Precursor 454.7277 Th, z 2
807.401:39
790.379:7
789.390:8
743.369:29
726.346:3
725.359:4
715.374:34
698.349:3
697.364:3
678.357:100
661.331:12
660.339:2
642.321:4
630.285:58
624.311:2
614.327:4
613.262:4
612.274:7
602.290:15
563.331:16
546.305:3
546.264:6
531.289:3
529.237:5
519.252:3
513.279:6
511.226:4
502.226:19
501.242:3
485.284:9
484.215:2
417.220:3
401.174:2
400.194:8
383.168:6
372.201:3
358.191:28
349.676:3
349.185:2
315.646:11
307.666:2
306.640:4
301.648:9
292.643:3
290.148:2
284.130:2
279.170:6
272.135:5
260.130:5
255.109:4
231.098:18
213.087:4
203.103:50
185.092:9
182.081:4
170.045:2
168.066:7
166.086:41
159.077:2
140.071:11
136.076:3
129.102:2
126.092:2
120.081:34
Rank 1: TEDRQLF, 0.90
Modifications: none; Formula: C39H61N11O14; Precursor error: +1.0 ppm; Intensity explained: 77%; Precursor neutral mass: 907.441 Da; Order taken from the database: none
What each peak is:
166.086  y1
279.170  y2
563.331  y4
678.357  y5
807.401  y6
231.098  b2
502.226  b4
630.285  b5
315.646  b5^2+
743.369  b6
546.305  y4-NH3
661.331  y5-NH3
789.390  y6-H2O
790.379  y6-NH3
213.087  b2-H2O
484.215  b4-H2O
612.274  b5-H2O
613.262  b5-NH3
306.640  b5-H2O^2+
725.359  b6-H2O
726.346  b6-NH3
203.103  a2
602.290  a5
715.374  a6
272.135  internal DR
400.194  internal DRQ
513.279  internal DRQL
529.237  internal EDRQ
120.081  Imm-F

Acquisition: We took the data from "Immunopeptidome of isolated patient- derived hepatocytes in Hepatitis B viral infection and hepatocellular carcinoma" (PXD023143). organism=Homo sapiens. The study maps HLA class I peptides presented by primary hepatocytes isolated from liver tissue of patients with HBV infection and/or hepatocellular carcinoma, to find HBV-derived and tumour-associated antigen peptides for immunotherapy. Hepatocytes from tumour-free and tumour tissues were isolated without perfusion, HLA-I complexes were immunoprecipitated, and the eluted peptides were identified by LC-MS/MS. Recorded for this sample: extract: HLA-I bound peptides (immunoprecipitation). The workflow contained no protease digestion step. The spectra come from Orbitrap Fusion Lumos, and fragmentation was by HCD.